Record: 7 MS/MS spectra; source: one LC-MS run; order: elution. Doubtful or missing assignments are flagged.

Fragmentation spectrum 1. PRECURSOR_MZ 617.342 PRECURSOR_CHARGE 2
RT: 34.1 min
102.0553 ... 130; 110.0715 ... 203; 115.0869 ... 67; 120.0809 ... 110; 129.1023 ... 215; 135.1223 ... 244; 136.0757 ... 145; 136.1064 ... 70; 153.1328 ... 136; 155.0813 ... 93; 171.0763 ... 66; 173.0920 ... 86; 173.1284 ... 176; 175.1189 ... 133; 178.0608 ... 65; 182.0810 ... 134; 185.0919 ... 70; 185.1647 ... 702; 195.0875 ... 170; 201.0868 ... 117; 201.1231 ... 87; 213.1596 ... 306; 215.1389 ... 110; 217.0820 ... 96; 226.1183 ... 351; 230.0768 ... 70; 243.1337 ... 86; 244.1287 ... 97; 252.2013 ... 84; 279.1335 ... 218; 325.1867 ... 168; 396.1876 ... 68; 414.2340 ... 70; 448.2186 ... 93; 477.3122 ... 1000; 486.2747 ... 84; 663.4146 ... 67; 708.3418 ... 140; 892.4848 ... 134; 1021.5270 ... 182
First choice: VLEDNSVPQVK[+6.0201] (confident)
Modifications: a heavy SILAC label on K11
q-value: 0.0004
Protein match: Pyruvate dehydrogenase E1 component subunit beta, mitochondrial (Pdhb, Q9D051)
Precursor neutral mass: 1232.669 Da
Annotation:
y1 153.1328
y2 252.2013
y4 477.3122
y6 663.4146
y8 892.4848
y9 1021.5270
b2 213.1596
y1-H2O 135.1223
y1-NH3 136.1064
a2 185.1647
internal LE-CO 215.1389
internal PQ 226.1183
internal DN 230.0768
internal LE 243.1337
internal VPQ 325.1867
imm. E 102.0553

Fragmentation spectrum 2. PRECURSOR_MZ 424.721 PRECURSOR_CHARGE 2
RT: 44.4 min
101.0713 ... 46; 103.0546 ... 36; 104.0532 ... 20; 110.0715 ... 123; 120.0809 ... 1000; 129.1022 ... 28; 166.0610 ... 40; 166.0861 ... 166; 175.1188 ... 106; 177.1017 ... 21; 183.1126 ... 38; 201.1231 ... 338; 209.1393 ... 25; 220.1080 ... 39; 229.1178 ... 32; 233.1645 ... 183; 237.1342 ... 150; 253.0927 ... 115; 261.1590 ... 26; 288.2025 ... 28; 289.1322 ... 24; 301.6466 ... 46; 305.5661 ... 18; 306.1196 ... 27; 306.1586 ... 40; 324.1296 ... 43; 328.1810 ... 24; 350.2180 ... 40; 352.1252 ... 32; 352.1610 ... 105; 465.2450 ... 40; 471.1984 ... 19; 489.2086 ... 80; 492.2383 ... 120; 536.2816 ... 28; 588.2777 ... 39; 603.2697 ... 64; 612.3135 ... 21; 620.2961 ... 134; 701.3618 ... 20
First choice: FLVHDAF (probable)
Modifications: none
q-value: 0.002
Protein match: Basement membrane-specific heparan sulfate proteoglycan core protein (Hspg2, Q05793)
Precursor neutral mass: 847.427 Da
Annotation:
y1 166.0861
y4 489.2086
y5 588.2777
y6 701.3618
b2 261.1590
b5 612.3135
y4-H2O 471.1984
a2 233.1645
internal VH-CO 209.1393
internal VH 237.1342
internal HD 253.0927
internal HDA 324.1296
internal LVH 350.2180
internal VHD 352.1610
internal LVHD 465.2450
imm. H 110.0715
imm. F 120.0809

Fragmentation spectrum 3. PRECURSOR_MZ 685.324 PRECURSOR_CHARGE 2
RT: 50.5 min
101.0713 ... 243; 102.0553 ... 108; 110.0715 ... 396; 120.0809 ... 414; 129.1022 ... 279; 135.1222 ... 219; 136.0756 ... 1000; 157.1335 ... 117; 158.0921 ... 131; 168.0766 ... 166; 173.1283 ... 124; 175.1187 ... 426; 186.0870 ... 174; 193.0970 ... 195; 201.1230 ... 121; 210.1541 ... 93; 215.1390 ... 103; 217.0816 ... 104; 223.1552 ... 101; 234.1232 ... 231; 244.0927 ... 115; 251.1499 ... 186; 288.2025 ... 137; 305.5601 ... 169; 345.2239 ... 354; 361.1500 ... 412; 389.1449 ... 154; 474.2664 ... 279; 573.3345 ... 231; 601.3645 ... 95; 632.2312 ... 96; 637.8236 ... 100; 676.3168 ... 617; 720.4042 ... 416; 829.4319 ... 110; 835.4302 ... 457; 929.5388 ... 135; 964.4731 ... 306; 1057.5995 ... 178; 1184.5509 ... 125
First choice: QGGYEDFVEGLR (confident)
Modifications: none
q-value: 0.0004
Protein match: Myosin light chain 1/3, skeletal muscle isoform (Myl1, P05977)
Precursor neutral mass: 1368.633 Da
Annotation:
y1 175.1187
y2 288.2025
y3 345.2239
y4 474.2664
y5 573.3345
y6 720.4042
y7 835.4302
y8 964.4731
y10 1184.5509
b2 186.0870
b2-H2O 168.0766
b4-NH3 389.1449
b6-H2O 632.2312
a1 101.0713
a2 158.0921
p-H2O^2+ 676.3168
imm. E 102.0553
imm. F 120.0809
imm. Y 136.0756

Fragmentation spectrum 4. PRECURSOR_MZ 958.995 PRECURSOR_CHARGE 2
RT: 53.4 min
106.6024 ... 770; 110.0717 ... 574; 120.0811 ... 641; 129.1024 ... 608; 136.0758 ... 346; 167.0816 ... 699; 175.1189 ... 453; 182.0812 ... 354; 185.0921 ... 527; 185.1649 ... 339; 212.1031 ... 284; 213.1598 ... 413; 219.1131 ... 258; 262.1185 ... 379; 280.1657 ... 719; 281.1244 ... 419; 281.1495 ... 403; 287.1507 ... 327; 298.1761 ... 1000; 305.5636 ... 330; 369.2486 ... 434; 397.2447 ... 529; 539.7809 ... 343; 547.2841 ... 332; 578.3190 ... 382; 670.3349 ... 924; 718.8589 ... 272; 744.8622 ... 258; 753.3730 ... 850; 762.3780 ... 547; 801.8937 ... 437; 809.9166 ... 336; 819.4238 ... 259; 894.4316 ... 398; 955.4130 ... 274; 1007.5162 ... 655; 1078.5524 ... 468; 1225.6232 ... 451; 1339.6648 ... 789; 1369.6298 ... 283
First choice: ADKAELEHIAFNPSLVY (confident)
Modifications: none
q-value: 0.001
Protein match: Collagen alpha-3(VI) chain (Col6a3, E9PWQ3)
Precursor neutral mass: 1915.975 Da
Annotation:
y1 182.0812
y2 281.1495
y5 578.3190
b8 894.4316
b9 1007.5162
b10 1078.5524
b10^2+ 539.7809
b11 1225.6232
b12 1339.6648
b12^2+ 670.3349
b13^2+ 718.8589
b14^2+ 762.3780
b14-H2O^2+ 753.3730
b15-H2O^2+ 809.9166
internal PS-H2O 167.0816
internal PS 185.0921
internal LV-CO 185.1649
internal NP 212.1031
internal LV 213.1598
internal AF 219.1131
internal FN 262.1185
internal PSL-H2O 280.1657
internal PSL 298.1761
internal PSLV 397.2447
imm. H 110.0717
imm. F 120.0811
imm. Y 136.0758

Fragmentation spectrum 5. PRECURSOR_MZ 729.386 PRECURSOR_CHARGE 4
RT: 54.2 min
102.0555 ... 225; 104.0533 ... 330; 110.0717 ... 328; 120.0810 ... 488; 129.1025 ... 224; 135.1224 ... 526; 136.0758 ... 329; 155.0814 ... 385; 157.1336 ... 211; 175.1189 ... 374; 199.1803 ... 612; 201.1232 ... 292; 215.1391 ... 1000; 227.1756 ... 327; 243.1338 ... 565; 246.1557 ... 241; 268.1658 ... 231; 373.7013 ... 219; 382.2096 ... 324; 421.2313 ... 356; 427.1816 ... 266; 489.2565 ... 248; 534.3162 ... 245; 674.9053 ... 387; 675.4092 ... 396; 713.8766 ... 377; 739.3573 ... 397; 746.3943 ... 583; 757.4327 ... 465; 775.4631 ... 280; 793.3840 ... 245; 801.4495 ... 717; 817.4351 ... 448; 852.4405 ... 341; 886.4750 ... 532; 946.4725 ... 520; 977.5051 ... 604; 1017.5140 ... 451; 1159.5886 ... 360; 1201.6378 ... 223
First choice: LEGEIK[+6.0201]VPDVDISSPGINVEAPDIHMK[+6.0201] (probable)
Modifications: a heavy SILAC label on K6 and a heavy SILAC label on K27
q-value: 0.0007
Protein match: AHNAK nucleoprotein (Ahnak, E9Q616)
Precursor neutral mass: 2913.515 Da
Annotation:
y3 421.2313
y4 534.3162
y6 746.3943
y6^2+ 373.7013
y7 817.4351
y8 946.4725
y10 1159.5886
y13^2+ 713.8766
b2 243.1338
b7 775.4631
b11 1201.6378
y1-H2O 135.1224
a2 215.1391
internal PGI 268.1658
internal PGIN 382.2096
internal PDVD 427.1816
imm. E 102.0555
imm. M 104.0533
imm. H 110.0717

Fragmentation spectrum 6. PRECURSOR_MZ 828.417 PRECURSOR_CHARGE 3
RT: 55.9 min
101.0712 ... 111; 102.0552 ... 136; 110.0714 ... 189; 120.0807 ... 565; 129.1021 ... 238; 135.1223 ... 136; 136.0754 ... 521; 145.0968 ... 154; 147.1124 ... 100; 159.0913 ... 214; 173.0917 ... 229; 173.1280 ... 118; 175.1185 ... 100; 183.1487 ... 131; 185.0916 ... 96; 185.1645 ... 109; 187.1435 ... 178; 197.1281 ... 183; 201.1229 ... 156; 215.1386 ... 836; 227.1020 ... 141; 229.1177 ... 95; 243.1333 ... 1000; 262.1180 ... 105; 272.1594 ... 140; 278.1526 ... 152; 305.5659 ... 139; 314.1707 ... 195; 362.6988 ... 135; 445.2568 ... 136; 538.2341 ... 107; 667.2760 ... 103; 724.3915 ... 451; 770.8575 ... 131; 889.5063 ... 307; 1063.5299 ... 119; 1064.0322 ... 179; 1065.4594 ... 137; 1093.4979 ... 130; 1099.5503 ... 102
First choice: LEAPESILHERIGQQIEMEMK picked at isotope +2 (possible); alternatively LEAPESILHERIGQ[+0.9840]QIEMEMK picked at isotope +1 (unlikely); alternatively LEAPESILHERIGQQ[+0.9840]IEMEMK picked at isotope +1 (unlikely)
A deamidated peptide is hard to tell from a heavier isotope of the unmodified one.
Protein match: Titin (Ttn, A2ASS6)
Precursor neutral mass: 2482.229 Da (M+2 peak)
Annotation (top candidate):
y1 147.1124
y2 278.1526
y4 538.2341
y5 667.2760
y9 1093.4979
b2 243.1333
b3 314.1707
y1-H2O 129.1021
a2 215.1386
imm. Q 101.0712
imm. E 102.0552
imm. H 110.0714

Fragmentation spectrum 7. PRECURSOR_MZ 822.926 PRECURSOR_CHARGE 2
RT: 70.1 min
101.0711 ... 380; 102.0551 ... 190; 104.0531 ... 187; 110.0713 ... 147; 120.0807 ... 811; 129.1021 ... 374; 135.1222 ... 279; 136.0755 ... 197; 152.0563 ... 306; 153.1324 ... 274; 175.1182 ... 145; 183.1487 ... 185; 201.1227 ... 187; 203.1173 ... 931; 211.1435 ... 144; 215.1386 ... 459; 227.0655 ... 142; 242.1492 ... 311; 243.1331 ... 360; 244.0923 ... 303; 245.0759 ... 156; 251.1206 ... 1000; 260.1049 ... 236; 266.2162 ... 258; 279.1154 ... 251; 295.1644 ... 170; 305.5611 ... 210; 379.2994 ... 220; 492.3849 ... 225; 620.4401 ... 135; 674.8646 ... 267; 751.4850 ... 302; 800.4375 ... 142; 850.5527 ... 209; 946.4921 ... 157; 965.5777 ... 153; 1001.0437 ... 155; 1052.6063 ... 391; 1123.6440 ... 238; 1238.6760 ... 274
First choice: FMQDASDVMQLLLK[+6.0201] (confident)
Modifications: a heavy SILAC label on K14
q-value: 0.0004
Protein match: Importin-5 (Ipo5, Q8BKC5)
Precursor neutral mass: 1643.837 Da
Annotation:
y1 153.1324
y2 266.2162
y3 379.2994
y4 492.3849
y5 620.4401
y6 751.4850
y7 850.5527
y8 965.5777
y9 1052.6063
y10 1123.6440
y11 1238.6760
b2 279.1154
y1-H2O 135.1222
y12-H2O^2+ 674.8646
a2 251.1206
internal QL 242.1492
internal QD 244.0923
internal MQ 260.1049
imm. Q 101.0711
imm. M 104.0531
imm. F 120.0807

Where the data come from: This sample is of Mus musculus origin. Recorded for this sample: treatment: pulsed SILAC heavy lysine diet. Digestion enzyme: trypsin. Fragmentation mode: HCD.